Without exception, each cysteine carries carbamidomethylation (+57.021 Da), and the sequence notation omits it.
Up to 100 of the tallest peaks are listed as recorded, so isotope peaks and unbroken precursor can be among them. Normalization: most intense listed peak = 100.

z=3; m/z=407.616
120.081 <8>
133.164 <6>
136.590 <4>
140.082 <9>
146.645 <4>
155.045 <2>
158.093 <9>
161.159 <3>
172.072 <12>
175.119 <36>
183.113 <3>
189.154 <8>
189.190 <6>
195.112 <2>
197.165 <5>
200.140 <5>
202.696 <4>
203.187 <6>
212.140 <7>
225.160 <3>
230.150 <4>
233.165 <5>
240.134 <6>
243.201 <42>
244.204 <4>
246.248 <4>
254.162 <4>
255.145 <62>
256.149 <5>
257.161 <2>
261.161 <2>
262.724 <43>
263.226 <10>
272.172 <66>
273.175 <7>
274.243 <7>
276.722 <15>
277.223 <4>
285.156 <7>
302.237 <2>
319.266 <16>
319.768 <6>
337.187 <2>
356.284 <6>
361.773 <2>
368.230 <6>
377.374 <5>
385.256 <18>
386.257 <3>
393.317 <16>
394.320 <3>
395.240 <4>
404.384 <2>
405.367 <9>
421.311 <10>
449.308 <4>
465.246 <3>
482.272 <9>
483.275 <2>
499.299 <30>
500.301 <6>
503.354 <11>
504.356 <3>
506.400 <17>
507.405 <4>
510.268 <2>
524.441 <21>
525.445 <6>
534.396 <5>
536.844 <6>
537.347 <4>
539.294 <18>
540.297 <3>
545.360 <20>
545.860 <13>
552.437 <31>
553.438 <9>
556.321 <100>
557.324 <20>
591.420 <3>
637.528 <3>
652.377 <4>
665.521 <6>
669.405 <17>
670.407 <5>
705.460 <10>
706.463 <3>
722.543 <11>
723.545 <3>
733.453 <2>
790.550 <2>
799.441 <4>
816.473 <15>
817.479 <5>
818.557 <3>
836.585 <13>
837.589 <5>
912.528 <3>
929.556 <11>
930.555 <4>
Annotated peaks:
y_1: 175.119
y_2: 272.172
y_2++: 136.590
y_3: 385.256
y_4: 499.299
y_5: 556.321
y_6: 669.405
y_7: 816.473
y_8: 929.556
y_9++: 545.360
b_2++: 146.645
b_3: 405.367
b_3++: 203.187
b_4: 552.437
b_4++: 276.722
b_5: 665.521
b_6: 722.543
b_6++: 361.773
b_7: 836.585
y_1-NH3: 158.093
y_2-H2O: 254.162
y_2-NH3: 255.145
y_3-NH3: 368.230
y_4-NH3: 482.272
y_5-NH3: 539.294
y_6-NH3: 652.377
y_7-NH3: 799.441
y_8-NH3: 912.528
y_9-NH3++: 536.844
a_3: 377.374
a_4: 524.441
a_5: 637.528
GN internal: 172.072
LF-CO internal: 233.165
K[Dimethyl:2H(4)]L-CO internal: 246.248
LF internal: 261.161
K[Dimethyl:2H(4)]L internal: 274.243
IGN internal: 285.156
K[Dimethyl:2H(4)]LF internal: 421.311
K[Dimethyl:2H(4)]LFI internal: 534.396
immonium F: 120.081
y_2-NH3 13C: 256.149
y_2 13C: 273.175
b_4++ 13C: 277.223
y_3 13C: 386.257
y_4-NH3 13C: 483.275
y_4 13C: 500.301
a_4 13C: 525.445
y_9-NH3++ 13C: 537.347
y_5-NH3 13C: 540.297
y_9++ 13C: 545.860
b_4 13C: 553.438
y_5 13C: 557.324
y_6 13C: 670.407
b_6 13C: 723.545
y_7 13C: 817.479
b_7 13C: 837.589
y_8 13C: 930.555
Matches:
1. [Dimethyl:2H(4)]-VK[Dimethyl:2H(4)]LFIGNLPR (probable)
Modifications: a deuterated dimethyl label on the N-terminus and a deuterated dimethyl label on K2; Molecular formula: C59H93[2H]8N15O12; Monoisotopic mass: 1219.8256 Da; Precursor neutral mass: 1219.826 Da; Order taken from the database: none

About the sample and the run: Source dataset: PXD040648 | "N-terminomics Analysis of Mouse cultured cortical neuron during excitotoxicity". The biological source of the sample is Mus musculus. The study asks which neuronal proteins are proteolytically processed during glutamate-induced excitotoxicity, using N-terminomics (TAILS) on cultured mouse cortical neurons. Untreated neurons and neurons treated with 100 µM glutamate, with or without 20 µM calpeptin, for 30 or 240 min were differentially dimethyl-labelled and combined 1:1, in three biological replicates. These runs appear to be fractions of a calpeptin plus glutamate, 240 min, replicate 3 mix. The proteins had been digested by trypsin. Spectra from LTQ Orbitrap, fragmentation method HCD.